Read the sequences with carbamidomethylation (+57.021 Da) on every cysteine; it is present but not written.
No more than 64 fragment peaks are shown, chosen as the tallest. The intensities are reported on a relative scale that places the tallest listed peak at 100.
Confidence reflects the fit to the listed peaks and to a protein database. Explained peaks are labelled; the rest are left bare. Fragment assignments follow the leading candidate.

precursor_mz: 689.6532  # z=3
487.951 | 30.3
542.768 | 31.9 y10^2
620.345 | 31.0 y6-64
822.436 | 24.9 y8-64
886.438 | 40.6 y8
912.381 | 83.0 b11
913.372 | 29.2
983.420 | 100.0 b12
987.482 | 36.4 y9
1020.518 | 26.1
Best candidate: GDAGSHTGSAAAPTTTYM(ox)GAVK, low, 60%; else other, low, 40%
Observed mass: 2065.938 Da

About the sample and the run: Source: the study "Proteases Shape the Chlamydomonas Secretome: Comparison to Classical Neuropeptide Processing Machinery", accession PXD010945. Sample source (organism): Chlamydomonas reinhardtii. The proteins underwent trypsin digestion. The spectra were recorded on Orbitrap Fusion.